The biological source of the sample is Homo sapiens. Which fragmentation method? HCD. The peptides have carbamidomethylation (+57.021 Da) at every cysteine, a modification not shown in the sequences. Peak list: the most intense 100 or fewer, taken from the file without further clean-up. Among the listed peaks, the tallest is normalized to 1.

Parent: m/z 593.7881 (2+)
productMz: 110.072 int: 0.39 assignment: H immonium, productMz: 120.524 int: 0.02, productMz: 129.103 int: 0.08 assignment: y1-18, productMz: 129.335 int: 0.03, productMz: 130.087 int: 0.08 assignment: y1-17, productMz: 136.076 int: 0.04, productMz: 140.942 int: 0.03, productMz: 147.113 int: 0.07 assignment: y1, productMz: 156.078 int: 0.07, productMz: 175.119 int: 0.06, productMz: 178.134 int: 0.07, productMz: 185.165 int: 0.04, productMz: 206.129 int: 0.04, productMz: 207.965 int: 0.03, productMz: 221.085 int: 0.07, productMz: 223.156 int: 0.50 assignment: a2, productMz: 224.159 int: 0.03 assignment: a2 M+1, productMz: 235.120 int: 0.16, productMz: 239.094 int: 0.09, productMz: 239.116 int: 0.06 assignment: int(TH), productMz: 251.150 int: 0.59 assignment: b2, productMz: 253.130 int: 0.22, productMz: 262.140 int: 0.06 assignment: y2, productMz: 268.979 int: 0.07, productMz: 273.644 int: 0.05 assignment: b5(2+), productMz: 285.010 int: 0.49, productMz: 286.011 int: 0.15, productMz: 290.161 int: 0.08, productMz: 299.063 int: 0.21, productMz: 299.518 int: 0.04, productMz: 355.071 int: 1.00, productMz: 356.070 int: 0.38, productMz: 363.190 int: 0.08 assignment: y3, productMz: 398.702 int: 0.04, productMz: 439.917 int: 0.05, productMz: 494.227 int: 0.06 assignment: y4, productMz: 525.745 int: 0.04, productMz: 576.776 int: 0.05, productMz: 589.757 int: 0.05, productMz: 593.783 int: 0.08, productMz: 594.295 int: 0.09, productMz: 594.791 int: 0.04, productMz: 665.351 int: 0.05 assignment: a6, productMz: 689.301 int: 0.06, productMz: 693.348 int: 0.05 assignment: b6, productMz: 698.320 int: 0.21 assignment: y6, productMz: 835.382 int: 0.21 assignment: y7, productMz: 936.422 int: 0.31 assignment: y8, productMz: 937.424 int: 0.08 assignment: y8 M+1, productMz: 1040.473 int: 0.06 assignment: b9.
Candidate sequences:
1) HLTHGFMTDK - confident
Modifications: none; Bond coverage: 8 of 9; Species: Homo sapiens; Observed mass: 1185.562 Da; Order not shown by the fragments: H1-L2